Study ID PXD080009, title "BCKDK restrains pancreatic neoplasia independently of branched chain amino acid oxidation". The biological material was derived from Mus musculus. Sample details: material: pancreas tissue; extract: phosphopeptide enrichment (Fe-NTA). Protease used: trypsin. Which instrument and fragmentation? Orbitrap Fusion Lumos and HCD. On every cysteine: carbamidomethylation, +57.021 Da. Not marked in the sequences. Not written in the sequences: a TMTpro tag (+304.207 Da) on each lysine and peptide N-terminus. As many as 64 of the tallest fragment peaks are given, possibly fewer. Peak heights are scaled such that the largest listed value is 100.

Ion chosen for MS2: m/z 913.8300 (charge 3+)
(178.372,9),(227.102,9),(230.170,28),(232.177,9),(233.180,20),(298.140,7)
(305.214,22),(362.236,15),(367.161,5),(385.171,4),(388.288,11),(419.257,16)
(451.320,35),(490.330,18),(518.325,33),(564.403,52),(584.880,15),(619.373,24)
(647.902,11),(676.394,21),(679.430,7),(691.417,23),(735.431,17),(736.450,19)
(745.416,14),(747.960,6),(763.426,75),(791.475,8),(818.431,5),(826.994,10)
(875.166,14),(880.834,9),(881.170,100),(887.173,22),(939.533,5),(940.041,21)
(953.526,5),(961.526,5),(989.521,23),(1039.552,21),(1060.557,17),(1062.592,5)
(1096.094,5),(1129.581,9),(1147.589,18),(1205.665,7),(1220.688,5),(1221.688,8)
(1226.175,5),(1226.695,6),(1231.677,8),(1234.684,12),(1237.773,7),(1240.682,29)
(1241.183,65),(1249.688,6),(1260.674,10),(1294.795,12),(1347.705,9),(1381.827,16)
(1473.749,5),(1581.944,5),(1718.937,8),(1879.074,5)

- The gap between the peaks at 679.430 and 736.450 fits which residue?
  The observed gap, 57.020, agrees with the residue mass of glycine (G), 57.021.

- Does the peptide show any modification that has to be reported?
  Yes. To be listed: phosphorylation on S14.

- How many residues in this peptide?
  19 residues.

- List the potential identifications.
  GGVTGSPEASISGS[Phospho]KGDLK
Reliability: very strong, 99%

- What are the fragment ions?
  881.170 parent-H3PO4+++, 763.426 b(6), 564.403 y(2), 451.320 y(1), 518.325 b(3), 619.373 b(4), 989.521 b(8), 691.417 y(8)-H3PO4++, 305.214 cleaved tag, 940.041 y(13)-H3PO4++, 1039.552 b(17)-H3PO4++, 676.394 b(5), 736.450 y(4), 1147.589 b(10), 490.330 a(3), 735.431 a(6), 1060.557 b(9), 1381.827 y(8)-H3PO4, 419.257 b(2), 584.880 y(5)++, 362.236 b(1), 745.416 b(6)-H2O, 1294.795 y(7)-H3PO4, 647.902 y(7)-H3PO4++, 1260.674 b(11), 826.994 y(11)-H3PO4++, 227.102 internal PE, 1129.581 b(10)-H2O, 1347.705 b(12), 791.475 y(10)-H3PO4++, 679.430 y(3), 298.140 internal PEA, 1237.773 y(6)-H3PO4, 747.960 y(9)-H3PO4++, 1581.944 y(10)-H3PO4, 1473.749 b(14)-H3PO4, 1096.094 b(18)-H3PO4++, 961.526 a(8), 1879.074 y(13)-H3PO4, 1062.592 y(16)-H3PO4++, 953.526 b(15)-H3PO4++, 385.171 internal SPEA